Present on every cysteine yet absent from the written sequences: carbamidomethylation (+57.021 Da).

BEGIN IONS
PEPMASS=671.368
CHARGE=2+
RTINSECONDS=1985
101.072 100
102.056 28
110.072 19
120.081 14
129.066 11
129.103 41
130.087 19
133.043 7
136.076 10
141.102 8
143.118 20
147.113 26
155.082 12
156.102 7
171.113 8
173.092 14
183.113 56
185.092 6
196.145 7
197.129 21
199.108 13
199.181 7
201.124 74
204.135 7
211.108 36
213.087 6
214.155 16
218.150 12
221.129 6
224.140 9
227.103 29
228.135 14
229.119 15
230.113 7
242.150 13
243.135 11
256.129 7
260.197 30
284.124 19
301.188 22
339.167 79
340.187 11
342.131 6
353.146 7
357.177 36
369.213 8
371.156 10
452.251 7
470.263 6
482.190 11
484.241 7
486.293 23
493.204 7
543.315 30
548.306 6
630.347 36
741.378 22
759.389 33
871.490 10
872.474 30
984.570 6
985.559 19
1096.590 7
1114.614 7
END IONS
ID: EVQLIQ[+0.9840]SGPELK - very high, 99%
Modifications: deamidation on Q6
Chemical formula: C59H100N14O21
Protein: Ig-like domain-containing protein (A0A3Q2H306)
Residues: 1-12
Taxon: Equus caballus
Order not shown by the fragments: E1-V2, P9-E10
Fragment assignments: imm. Q 101.072, a1 102.056, y1-18 129.103, y1-17 130.087, y1 147.113, internal GP 155.082, internal PE-28 199.108, a2 201.124, b2-18 211.108, internal QL-28 214.155, internal PE 227.103, internal VQ 228.135, b2 229.119, internal QL 242.150, internal IQ[+0.9840] 243.135, y2 260.197, internal GPE 284.124, b3-18 339.167, internal PEL 340.187, b3 357.177, internal Q[+0.9840]SGP 371.156, b4-18 452.251, b4 470.263, y4 486.293, y5 543.315, y10-18^2 548.306, y6 630.347, y7-18 741.378, y7 759.389, y8 872.474, y9 985.559, y10-17 1096.590

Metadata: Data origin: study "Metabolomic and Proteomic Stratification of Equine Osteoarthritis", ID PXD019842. The material is from Equus caballus. Recorded for this sample: material: synovial fluid; extract: native (no depletion). Protease: trypsin. The mass spectrometer used for acquisition was Q Exactive.